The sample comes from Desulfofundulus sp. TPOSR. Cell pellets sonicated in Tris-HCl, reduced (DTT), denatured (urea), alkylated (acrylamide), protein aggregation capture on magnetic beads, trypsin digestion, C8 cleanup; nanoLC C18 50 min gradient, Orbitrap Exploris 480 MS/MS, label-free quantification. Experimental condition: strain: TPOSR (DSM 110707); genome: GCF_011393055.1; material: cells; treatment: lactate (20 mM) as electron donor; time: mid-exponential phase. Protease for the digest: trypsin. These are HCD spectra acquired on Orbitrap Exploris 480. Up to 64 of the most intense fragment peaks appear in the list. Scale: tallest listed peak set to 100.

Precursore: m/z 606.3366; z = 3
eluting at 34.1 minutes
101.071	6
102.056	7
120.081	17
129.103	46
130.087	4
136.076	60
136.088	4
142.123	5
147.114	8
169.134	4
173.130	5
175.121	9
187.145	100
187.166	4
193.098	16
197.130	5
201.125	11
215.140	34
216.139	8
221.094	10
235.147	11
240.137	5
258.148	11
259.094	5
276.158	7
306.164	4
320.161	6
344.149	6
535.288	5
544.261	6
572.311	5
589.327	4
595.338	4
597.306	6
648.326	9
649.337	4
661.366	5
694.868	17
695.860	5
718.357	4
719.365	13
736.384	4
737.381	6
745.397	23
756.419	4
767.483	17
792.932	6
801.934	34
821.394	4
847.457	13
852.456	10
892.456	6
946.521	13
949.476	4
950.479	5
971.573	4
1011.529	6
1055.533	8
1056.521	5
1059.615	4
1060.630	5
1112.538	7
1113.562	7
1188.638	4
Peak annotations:
147.114  y1
276.158  y2
648.326  y6
719.365  y7
847.457  y8
946.521  y9
1059.615  y10
1188.638  y11
694.868  y13++
745.397  y14++
801.934  y15++
215.140  b2
129.103  y1-H2O
130.087  y1-NH3
258.148  y2-H2O
544.261  y5-NH3
736.384  y14-H2O++
792.932  y15-H2O++
197.130  b2-H2O
187.145  a2
259.094  EE internal
102.056  imm. E
Interpretation: TILTAEELVKASGLDEK, 0.99
Matched intensity: 53%; Backbone bonds with an ion: 11 of 16; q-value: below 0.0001; Source protein: Selenocysteine-specific elongation factor (SAMN02745219_02517, A0A1M6J5V9); Location: 392-408; Order not fixed by the main ion series: T1-I2, A5-E6, S12-D15